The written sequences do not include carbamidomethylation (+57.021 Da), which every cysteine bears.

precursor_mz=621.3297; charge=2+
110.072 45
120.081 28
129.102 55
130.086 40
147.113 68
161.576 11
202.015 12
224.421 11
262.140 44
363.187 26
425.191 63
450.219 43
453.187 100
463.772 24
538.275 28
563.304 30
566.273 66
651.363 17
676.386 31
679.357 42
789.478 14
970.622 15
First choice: [-17.0265]-QFGHLILSTDK
Match confidence: 99%
Molecular formula: C57H88N14O17; Calculated monoisotopic mass: 1240.6452 Da; Matched intensity: 94%; Backbone bonds with an ion: 8 of 10; Protein's organism: Anncaliia algerae; Neutral mass: 1240.645 Da; Residues the ladder does not order: Q1-G3
Peaks accounted for:
immonium H 110.072
immonium F 120.081
y1-H2O 129.102
y1-NH3 130.086
y1 147.113
y2 262.140
y3 363.187
a4 425.191
y4 450.219
b4 453.187
y8²⁺ 463.772
a5 538.275
y5 563.304
b5 566.273
a6 651.363
y6 676.386
b6 679.357
y7 789.478

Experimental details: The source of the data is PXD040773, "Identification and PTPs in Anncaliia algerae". Sample organism: Anncaliia algerae. Sample details: material: purified polar tubes from germinated spores; extract: sequential extract: 2.5% SDS, then 2.5% SDS with 100 mM DTT. The proteins had been digested by trypsin. The instrument was Q Exactive HF, and the fragmentation method was HCD.